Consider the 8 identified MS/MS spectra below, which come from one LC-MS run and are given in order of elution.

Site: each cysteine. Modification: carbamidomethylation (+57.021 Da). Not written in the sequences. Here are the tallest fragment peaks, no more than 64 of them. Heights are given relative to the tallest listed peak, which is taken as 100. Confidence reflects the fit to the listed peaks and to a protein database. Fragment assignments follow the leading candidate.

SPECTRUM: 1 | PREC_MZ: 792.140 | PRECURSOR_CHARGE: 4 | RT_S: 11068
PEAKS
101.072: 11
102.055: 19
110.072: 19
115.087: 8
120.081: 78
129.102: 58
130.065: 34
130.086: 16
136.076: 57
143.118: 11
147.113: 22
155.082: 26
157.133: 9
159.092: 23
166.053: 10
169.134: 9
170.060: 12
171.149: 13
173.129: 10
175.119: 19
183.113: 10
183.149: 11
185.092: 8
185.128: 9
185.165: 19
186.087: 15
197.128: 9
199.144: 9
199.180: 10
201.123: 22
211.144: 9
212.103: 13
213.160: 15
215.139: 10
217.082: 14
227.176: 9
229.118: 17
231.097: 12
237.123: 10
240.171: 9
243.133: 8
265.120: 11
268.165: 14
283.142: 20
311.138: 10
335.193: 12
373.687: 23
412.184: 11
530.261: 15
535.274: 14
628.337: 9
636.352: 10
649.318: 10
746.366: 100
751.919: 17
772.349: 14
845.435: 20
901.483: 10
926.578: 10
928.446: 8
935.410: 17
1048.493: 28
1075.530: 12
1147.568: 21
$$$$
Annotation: 147.113 (y1 +K) | 335.193 (y3 +TS) | 535.274 (y5 +AE) | 649.318 (y6 +N) | 746.366 (y7 +P) | 373.687 (y7²⁺) | 845.435 (y8 +V) | 1075.530 (y10 +TE) | 935.410 (b8) | 1048.493 (b9 +L) | 1147.568 (b10 +V) | 129.102 (y1-H2O) | 130.086 (y1-NH3) | 159.092 (y3-H2O²⁺) | 268.165 (int. PGI) | 283.142 (int. PNA) | 412.184 (int. PNAE) | 530.261 (int. PGIFD) | 102.055 (immonium E) | 120.081 (immonium F)
Putative IDs:
- SSSWKETELVVVDTPGIFDTEVPNAETSK (90%)
Theoretical neutral mass: 3164.5401 Da; Backbone bonds with an ion: 10 of 28; Organism: Homo sapiens; Observed mass: 3164.531 Da; Order not fixed by the main ion series: S1-E8, V11-D19, T20-E21, A25-E26, T27-S28

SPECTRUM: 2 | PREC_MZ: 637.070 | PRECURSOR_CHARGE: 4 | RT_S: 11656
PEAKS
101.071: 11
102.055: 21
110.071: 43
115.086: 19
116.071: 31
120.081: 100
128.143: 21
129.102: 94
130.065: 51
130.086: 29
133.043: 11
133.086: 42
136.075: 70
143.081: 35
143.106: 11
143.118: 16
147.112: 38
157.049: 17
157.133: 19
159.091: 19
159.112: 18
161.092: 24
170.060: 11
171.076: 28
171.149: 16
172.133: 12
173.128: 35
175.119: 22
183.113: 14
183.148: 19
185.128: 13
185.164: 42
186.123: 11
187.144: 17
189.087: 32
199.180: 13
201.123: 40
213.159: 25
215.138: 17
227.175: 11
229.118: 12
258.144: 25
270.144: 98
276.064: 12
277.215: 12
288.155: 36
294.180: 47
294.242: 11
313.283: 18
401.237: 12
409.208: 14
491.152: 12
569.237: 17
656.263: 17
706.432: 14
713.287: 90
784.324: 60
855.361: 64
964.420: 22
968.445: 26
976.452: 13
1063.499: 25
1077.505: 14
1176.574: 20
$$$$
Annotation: 147.112 (y1 +K) | 294.180 (y2 +F) | 409.208 (y3 +D) | 569.237 (y4 +C) | 656.263 (y5 +S) | 713.287 (y6 +G) | 784.324 (y7 +A) | 855.361 (y8 +A) | 968.445 (y9 +L) | 189.087 (b2 +ST) | 288.155 (b3 +V) | 401.237 (b4 +L) | 129.102 (y1-H2O) | 130.086 (y1-NH3) | 1063.499 (y19-H2O²⁺) | 171.076 (b2-H2O) | 270.144 (b3-H2O) | 161.092 (a2) | 115.086 (int. AA-CO) | 143.081 (int. AA) | 157.133 (int. LA-CO) | 173.128 (int. TV-CO) | 183.113 (int. TV-H2O) | 185.128 (int. LA) | 185.164 (int. VL-CO) | 199.180 (int. LL-CO) | 201.123 (int. TV) | 213.159 (int. VL) | 227.175 (int. LL) | 229.118 (int. LD) | 276.064 (int. CD) | 110.071 (immonium H) | 120.081 (immonium F) | 133.043 (immonium C(cam)) | 159.091 (immonium W)
Putative IDs:
- STVLSLDWHPNNVLLAAGSCDFK at M+1 (90%)
Theoretical neutral mass: 2543.2479 Da; Backbone bonds with an ion: 12 of 22; Observed mass: 2544.251 Da (M+1 peak); Order not fixed by the main ion series: S1-T2, S5-L14

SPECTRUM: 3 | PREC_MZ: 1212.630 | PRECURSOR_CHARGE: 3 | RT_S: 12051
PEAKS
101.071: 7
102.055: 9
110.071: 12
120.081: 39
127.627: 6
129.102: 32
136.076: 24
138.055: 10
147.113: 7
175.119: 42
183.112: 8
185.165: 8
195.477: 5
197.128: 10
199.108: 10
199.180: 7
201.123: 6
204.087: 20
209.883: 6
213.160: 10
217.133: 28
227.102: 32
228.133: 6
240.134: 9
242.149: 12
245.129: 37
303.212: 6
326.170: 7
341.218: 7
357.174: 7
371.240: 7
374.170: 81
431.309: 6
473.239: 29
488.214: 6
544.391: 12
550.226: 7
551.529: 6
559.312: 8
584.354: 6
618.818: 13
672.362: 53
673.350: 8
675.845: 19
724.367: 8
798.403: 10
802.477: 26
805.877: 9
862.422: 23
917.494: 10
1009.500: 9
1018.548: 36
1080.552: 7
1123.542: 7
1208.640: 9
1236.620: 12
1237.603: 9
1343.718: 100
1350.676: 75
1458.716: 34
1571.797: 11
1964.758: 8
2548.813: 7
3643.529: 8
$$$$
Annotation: 175.119 (y1 +R) | 303.212 (y2 +K) | 431.309 (y3 +K) | 544.391 (y4 +I) | 802.477 (y6 +EE) | 917.494 (y7 +D) | 1018.548 (y8 +T) | 559.312 (y9²⁺ +V) | 1343.718 (y11 +PE) | 672.362 (y11²⁺) | 1458.716 (y12 +D) | 1571.797 (y13 +I) | 371.240 (b3 +LTR) | 1009.500 (b9) | 1123.542 (b10 +N) | 1236.620 (b11 +L) | 618.818 (b11²⁺) | 1350.676 (b12 +N) | 675.845 (b12²⁺) | 724.367 (b13²⁺ +P) | 862.422 (b15²⁺ +FE) | 197.128 (b2-H2O) | 1080.552 (b19-NH3²⁺) | 1208.640 (a11) | 183.112 (int. VT-H2O) | 185.165 (int. VL-CO) | 199.108 (int. PE-CO) | 201.123 (int. VT) | 213.160 (int. VL) | 217.133 (int. PF-CO) | 227.102 (int. PE) | 228.133 (int. NL) | 242.149 (int. LQ) | 245.129 (int. PF) | 326.170 (int. IDP) | 341.218 (int. VLQ) | 357.174 (int. QID) | 374.170 (int. PFE) | 473.239 (int. PFEV) | 488.214 (int. NPFE) | 101.071 (immonium Q) | 102.055 (immonium E) | 120.081 (immonium F) | 136.076 (immonium Y)
Putative IDs:
- LTRPGSSYFNLNPFEVLQIDPEVTDEEIKKR at M+1 (90%)
Theoretical neutral mass: 3633.8679 Da; Backbone bonds with an ion: 18 of 30; Organism: Homo sapiens; Observed mass: 3634.868 Da (M+1 peak); Order not fixed by the main ion series: L1-R3, P4-F9, F14-E15, V16-Q18, P21-E22

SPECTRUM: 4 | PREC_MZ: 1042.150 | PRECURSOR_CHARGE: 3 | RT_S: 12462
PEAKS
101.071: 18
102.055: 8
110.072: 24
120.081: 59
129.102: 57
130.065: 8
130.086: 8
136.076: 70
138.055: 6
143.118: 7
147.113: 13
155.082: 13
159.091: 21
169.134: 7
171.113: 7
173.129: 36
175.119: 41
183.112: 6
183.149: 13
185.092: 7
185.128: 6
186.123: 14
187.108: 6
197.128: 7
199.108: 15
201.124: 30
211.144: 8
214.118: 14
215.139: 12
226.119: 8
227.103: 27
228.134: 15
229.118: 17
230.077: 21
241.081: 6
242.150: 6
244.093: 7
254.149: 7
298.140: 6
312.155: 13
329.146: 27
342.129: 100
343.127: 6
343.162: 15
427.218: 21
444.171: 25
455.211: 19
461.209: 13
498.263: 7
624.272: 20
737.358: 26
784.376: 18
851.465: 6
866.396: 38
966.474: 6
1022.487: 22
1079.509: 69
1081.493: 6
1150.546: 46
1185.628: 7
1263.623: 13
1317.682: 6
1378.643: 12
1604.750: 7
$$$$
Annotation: 175.119 (y1 +R) | 461.209 (y4 +NGD) | 624.272 (y5 +Y) | 737.358 (y6 +I) | 866.396 (y7 +E) | 1022.487 (y9 +GV) | 1079.509 (y10 +G) | 1150.546 (y11 +A) | 1263.623 (y12 +I) | 1378.643 (y13 +D) | 1604.750 (y15 +PE) | 230.077 (b2 +ND) | 329.146 (b3 +V) | 444.171 (b4 +D) | 784.376 (b7 +VQI) | 214.118 (int. GGV) | 242.150 (int. IAG) | 342.129 (int. PED) | 343.162 (int. DVQ) | 455.211 (int. LPED) | 101.071 (immonium Q) | 102.055 (immonium E) | 136.076 (immonium Y)
Putative IDs:
- NDVDVQIDQESYLPEDIAGGVEIYNGDR at M+1 (85%)
- NDVDVQIDQ(+0.98)ESYLPEDIAGGVEIYNGDR (5%)
The 1 Da shift has two readings: isotope or deamidation.
Theoretical neutral mass: 3122.4316 Da; Backbone bonds with an ion: 15 of 27; Organism: Homo sapiens; Observed mass: 3123.428 Da (M+1 peak); Order not fixed by the main ion series: N1-D2, V5-I7, D8-L13, P14-E15, G20-V21, N25-D27

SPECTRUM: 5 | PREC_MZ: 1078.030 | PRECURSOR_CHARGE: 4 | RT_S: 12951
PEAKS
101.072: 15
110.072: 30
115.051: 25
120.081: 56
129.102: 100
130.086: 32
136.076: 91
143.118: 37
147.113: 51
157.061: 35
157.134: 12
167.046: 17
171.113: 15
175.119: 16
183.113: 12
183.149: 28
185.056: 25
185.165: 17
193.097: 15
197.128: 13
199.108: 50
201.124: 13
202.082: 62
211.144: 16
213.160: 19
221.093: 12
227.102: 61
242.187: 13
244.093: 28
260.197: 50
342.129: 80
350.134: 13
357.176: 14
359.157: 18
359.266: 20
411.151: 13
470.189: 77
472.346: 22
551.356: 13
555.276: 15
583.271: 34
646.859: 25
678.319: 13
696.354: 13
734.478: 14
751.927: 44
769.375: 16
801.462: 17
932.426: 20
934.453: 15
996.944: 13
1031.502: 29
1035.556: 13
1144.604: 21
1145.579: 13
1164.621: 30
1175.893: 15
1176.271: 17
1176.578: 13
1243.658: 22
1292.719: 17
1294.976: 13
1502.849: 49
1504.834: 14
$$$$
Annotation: 147.113 (y1 +K) | 260.197 (y2 +L) | 359.266 (y3 +V) | 472.346 (y4 +L) | 734.478 (y6 +YV) | 1164.621 (y10) | 1292.719 (y11 +K) | 646.859 (y11²⁺) | 1502.849 (y13 +PI) | 751.927 (y13²⁺) | 801.462 (y14²⁺ +V) | 202.082 (b2 +SN) | 129.102 (y1-H2O) | 130.086 (y1-NH3) | 242.187 (y2-H2O) | 185.056 (b2-NH3) | 411.151 (b4-NH3) | 342.129 (int. PED) | 350.134 (int. GYE) | 357.176 (int. DQI) | 359.157 (int. QTE) | 470.189 (int. PEDQ) | 583.271 (int. PEDQI) | 696.354 (int. PEDQIL) | 101.072 (immonium Q) | 120.081 (immonium F) | 136.076 (immonium Y)
Putative IDs:
- SNPEDQILYQTERYNEETFGYEVPIKEEGDYVLVLK at M+1 (85%)
Theoretical neutral mass: 4307.0798 Da; Backbone bonds with an ion: 10 of 35; Organism: Homo sapiens; Observed mass: 4308.091 Da (M+1 peak); Order not fixed by the main ion series: S1-N2, P3-E22, P24-I25, E27-D30, Y31-V32

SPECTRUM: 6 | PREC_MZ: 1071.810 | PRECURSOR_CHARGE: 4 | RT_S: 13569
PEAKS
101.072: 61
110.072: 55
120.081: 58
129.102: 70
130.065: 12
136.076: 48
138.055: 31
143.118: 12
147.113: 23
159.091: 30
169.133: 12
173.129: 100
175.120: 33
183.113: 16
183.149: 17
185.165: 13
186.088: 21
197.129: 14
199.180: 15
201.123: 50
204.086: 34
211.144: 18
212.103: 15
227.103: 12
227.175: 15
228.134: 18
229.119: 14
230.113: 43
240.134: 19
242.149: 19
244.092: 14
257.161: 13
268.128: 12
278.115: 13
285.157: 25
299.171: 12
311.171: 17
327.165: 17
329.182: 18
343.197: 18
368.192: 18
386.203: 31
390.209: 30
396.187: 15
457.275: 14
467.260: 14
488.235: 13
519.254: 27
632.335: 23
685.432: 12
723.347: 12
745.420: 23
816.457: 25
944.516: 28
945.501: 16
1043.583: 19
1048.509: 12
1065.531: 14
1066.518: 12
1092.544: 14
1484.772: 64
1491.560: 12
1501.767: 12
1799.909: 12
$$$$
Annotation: 175.120 (y1 +R) | 390.209 (y4 +GTG) | 519.254 (y5 +E) | 632.335 (y6 +L) | 745.420 (y7 +L) | 816.457 (y8 +A) | 944.516 (y9 +Q) | 1043.583 (y10 +V) | 1484.772 (y14) | 201.123 (b2 +SL) | 329.182 (b3 +Q) | 386.203 (b4 +G) | 183.113 (b2-H2O) | 311.171 (b3-H2O) | 368.192 (b4-H2O) | 467.260 (b5-H2O) | 173.129 (a2) | 228.134 (int. GVA) | 285.157 (int. QGV) | 299.171 (int. LQG) | 101.072 (immonium Q) | 110.072 (immonium H)
Putative IDs:
- SLQGVAGVQDVEVHLEDQMVLVHTTLPSQEVQALLEGTGR at M+1 (85%)
Theoretical neutral mass: 4282.1904 Da; Backbone bonds with an ion: 12 of 39; Organism: Homo sapiens; Observed mass: 4283.211 Da (M+1 peak); Order not fixed by the main ion series: S1-L2, V5-L26, P27-E30, G37-G39

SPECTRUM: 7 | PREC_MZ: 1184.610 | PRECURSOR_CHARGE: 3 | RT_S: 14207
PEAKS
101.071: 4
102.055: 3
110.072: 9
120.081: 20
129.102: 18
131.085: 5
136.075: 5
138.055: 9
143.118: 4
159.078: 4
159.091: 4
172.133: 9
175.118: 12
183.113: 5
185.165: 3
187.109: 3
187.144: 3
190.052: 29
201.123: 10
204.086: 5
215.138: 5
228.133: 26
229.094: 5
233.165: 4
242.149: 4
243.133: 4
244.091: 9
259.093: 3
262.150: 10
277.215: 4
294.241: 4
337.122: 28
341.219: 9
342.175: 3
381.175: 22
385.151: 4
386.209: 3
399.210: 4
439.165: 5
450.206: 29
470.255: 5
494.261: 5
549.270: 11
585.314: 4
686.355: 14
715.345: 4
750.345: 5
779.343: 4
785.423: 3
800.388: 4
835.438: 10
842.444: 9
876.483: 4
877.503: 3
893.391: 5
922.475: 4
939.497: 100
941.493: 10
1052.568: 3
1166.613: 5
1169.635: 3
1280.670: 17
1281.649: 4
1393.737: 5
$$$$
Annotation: 175.118 (y1 +R) | 262.150 (y2 +S) | 399.210 (y3 +H) | 585.314 (y5 +SV) | 686.355 (y6 +T) | 785.423 (y7 +V) | 842.444 (y8 +G) | 939.497 (y9 +P) | 470.255 (y9²⁺) | 1052.568 (y10 +L) | 1166.613 (y11 +N) | 1280.670 (y12 +N) | 1393.737 (y13 +L) | 941.493 (y17²⁺) | 228.133 (b2 +LN) | 341.219 (b3 +I) | 835.438 (b15²⁺) | 922.475 (y9-NH3) | 183.113 (int. VT-H2O) | 187.109 (int. SV) | 187.144 (int. TI-CO) | 201.123 (int. VT) | 215.138 (int. TI) | 229.094 (int. NN) | 242.149 (int. LQ) | 243.133 (int. IE) | 259.093 (int. EE) | 342.175 (int. LNN) | 101.071 (immonium Q) | 102.055 (immonium E) | 110.072 (immonium H)
Putative IDs:
- LNIGDLQVTKETIEDVEEMLNNLPGVTSVHSR at M+1 (90%)
Theoretical neutral mass: 3549.7985 Da; Backbone bonds with an ion: 15 of 31; Organism: Homo sapiens; Observed mass: 3550.808 Da (M+1 peak); Order not fixed by the main ion series: L1-N2, G4-D15, V16-M19, S28-V29

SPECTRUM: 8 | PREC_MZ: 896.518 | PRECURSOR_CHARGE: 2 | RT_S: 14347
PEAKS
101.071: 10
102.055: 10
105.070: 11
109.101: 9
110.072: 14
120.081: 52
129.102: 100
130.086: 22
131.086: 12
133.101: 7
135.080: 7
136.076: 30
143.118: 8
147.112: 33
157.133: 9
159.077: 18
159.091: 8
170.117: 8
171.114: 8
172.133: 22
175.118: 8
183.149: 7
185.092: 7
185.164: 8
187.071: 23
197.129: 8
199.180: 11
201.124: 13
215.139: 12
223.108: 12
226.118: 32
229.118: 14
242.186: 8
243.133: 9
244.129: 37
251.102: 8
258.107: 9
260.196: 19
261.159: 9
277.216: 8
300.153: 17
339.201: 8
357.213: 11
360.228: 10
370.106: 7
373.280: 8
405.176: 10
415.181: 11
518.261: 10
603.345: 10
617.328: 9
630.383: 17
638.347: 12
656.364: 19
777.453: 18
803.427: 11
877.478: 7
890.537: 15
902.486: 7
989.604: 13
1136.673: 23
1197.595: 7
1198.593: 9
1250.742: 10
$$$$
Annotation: 147.112 (y1 +K) | 260.196 (y2 +L) | 373.280 (y3 +I) | 630.383 (y6 +GAE) | 777.453 (y7 +F) | 890.537 (y8 +L) | 989.604 (y9 +V) | 1136.673 (y10 +F) | 187.071 (b2 +N(+0.98)A) | 300.153 (b3 +I) | 415.181 (b4 +D) | 656.364 (b6 +KL) | 803.427 (b7 +F) | 902.486 (b8 +V) | 129.102 (y1-H2O) | 130.086 (y1-NH3) | 242.186 (y2-H2O) | 638.347 (b6-H2O) | 159.077 (a2) | 258.107 (int. GAE) | 357.213 (int. IDK) | 360.228 (int. LFV) | 405.176 (int. FGAE) | 102.055 (immonium E) | 120.081 (immonium F)
Putative IDs:
- N(+0.98)AIDKLFVLFGAEILK (99%)
Theoretical neutral mass: 1791.0182 Da; Backbone bonds with an ion: 11 of 15; Organism: Homo sapiens; Observed mass: 1791.021 Da; Order not fixed by the main ion series: N1-A2, K5-L6, G11-E13

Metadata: Sample species: Homo sapiens. Recorded for this sample: material: peripheral blood mononuclear cells; treatment: inflammatory stimulation plus dexamethasone; extract: cytoplasmic proteins. For digestion, trypsin was used. Fragmentation: HCD.